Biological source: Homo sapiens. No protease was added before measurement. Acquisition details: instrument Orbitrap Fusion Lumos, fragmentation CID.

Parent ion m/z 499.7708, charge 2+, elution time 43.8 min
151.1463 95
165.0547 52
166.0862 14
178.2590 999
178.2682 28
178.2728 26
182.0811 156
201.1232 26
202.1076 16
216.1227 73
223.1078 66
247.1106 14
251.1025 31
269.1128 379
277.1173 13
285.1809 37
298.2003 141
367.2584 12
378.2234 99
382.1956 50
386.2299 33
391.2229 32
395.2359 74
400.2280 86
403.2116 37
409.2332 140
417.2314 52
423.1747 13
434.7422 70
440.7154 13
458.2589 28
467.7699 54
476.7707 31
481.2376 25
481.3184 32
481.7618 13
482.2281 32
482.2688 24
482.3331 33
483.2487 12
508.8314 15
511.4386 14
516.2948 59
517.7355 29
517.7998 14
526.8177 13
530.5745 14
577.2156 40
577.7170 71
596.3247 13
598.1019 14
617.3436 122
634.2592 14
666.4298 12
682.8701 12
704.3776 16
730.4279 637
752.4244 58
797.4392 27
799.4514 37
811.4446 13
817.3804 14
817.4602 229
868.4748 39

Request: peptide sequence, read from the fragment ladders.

The precursor ion at m/z 499.7708 carries charge 2+, so its neutral mass is 997.527 Da.

y ladder from the C-terminus, baseline water + proton = 19.018:
y1 182.0811: +163.0633 = Y
y2 269.1128: +87.0317 = S
y3 382.1956: +113.0828 = L/I
y4 483.2487: +101.0531 = T
y5 596.3247: +113.0760 = L/I
y6 752.4244: +156.0997 = R
Gap from the last y ion to MH+: 246.11 = a gap that may be M(+15.99) + V (this step gives no order)

b ions in order from the N-terminus, measured from a proton (1.007):
b2 247.1106: +246.1033 = a gap that may be M(+15.99) + V (this step gives no order)
b3 403.2116: +156.1010 = R
b4 516.2948: +113.0832 = L/I
b5 617.3436: +101.0488 = T
b6 730.4279: +113.0843 = L/I
b7 817.4602: +87.0323 = S
MH+ less water exceeds the last b ion by 163.06, corresponding to Y

Sequence with mass gaps: <gap 246.1033>RLTLSY. Any L could be I.

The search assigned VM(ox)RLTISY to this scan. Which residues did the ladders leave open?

VM(ox) accounts for the 246.1033 gap (calc. 246.104).
Peptide mass: 997.527 Da (calculated).

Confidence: high, 99%
Assigned peaks: {"y_1 +Y": 182.0811, "y_2 +S": 269.1128, "y_3 +I": 382.1956, "y_4 +T": 483.2487, "y_5 +L": 596.3247, "y_6 +R": 752.4244, "b_2 +VM(ox)": 247.1106, "b_3 +R": 403.2116, "b_4 +L": 516.2948, "b_5 +T": 617.3436, "b_6 +I": 730.4279, "b_7 +S": 817.4602, "b_7++": 409.2332, "y_2-H2O": 251.1025, "b_6-CH4SO": 666.4298, "b_7-H2O": 799.4514, "b_7-H2O++": 400.2280, "prec-CH4SO++": 467.7699, "internal IS": 201.1232}